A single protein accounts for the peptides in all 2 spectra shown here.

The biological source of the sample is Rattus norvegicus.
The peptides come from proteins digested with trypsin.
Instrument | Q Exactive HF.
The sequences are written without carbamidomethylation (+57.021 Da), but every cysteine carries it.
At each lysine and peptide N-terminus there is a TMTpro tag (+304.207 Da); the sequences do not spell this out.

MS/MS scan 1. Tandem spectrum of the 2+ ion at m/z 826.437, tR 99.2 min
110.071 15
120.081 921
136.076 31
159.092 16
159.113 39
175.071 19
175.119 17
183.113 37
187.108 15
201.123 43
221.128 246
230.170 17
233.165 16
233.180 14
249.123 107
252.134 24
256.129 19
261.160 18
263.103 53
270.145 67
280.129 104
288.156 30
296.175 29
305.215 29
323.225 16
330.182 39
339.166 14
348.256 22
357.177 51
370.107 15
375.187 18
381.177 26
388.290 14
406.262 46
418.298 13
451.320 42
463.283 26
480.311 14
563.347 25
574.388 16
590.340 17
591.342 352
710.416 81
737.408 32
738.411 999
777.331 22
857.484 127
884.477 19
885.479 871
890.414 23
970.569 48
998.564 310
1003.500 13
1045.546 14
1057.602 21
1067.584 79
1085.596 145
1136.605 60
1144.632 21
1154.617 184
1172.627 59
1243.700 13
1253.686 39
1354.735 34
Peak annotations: {"y2": 280.13, "y3": 381.18, "b1": 406.26, "b2": 463.28, "b3": 591.34, "b4": 738.41, "b5": 885.48, "b6": 998.56, "b7": 1085.60, "b8": 1172.63, "y2-NH3": 263.10, "b7-H2O": 1067.58, "b8-H2O": 1154.62, "b9-H2O": 1253.69, "b10-H2O": 1354.74, "a3": 563.35, "a4": 710.42, "a5": 857.48, "a6": 970.57, "a7": 1057.60, "a8": 1144.63, "int(SV-CO)": 159.11, "int(SS)": 175.07, "int(LS-H2O)": 183.11, "int(SV)": 187.11, "int(LS)": 201.12, "int(TF-CO)": 221.13, "int(FL-CO)": 233.17, "int(TF)": 249.12, "int(FL)": 261.16, "int(LSS-H2O)": 270.15, "int(LSS)": 288.16, "int(SSVT)": 375.19, "imm F": 120.08, "intact tag": 305.22}
Peptide matches:
#1 TGQFFLSSVTFN | near certain, 99%

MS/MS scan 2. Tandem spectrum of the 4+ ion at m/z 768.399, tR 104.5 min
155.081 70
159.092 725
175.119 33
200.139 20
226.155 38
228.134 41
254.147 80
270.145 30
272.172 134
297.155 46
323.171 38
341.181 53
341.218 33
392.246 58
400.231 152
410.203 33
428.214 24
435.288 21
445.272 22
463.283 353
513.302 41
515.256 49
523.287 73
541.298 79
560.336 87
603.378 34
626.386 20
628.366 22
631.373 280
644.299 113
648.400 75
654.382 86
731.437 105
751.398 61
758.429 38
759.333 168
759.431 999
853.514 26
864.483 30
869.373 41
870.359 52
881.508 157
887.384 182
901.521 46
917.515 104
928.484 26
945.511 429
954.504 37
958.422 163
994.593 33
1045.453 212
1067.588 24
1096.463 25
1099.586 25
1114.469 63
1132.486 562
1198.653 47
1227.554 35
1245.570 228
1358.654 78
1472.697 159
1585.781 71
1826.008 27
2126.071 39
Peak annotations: {"y1": 175.12, "y2": 272.17, "y3": 400.23, "y4": 515.26, "y5": 644.30, "y6": 759.33, "y7": 887.38, "y8": 958.42, "y9": 1045.45, "y10": 1132.49, "y11": 1245.57, "y12": 1358.65, "y13": 1472.70, "y14": 1585.78, "y20": 2126.07, "b1": 392.25, "b2": 463.28, "b3": 560.34, "b4": 631.37, "b5": 759.43, "b6": 945.51, "b8": 1099.59, "b9": 1198.65, "b15": 1826.01, "y7-H2O": 869.37, "y7-NH3": 870.36, "y10-H2O": 1114.47, "y11-H2O": 1227.55, "b2-H2O": 445.27, "b6-NH3": 928.48, "a2": 435.29, "a4": 603.38, "a5": 731.44, "a6": 917.52, "int(PG)": 155.08, "int(IN-CO)": 200.14, "int(IN)": 228.13, "int(PAQ)": 297.16, "int(PGVS)": 341.18, "int(LIN)": 341.22, "int(PGVSS)": 428.21, "int(PGVSSL)": 541.30, "imm W": 159.09}
Peptide matches:
#1 SAPAQWPGVSSLINLLSSAQDEDQPR | near certain, 99%

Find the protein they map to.
Dmx-like 2 (Dmxl2, F1M3W5).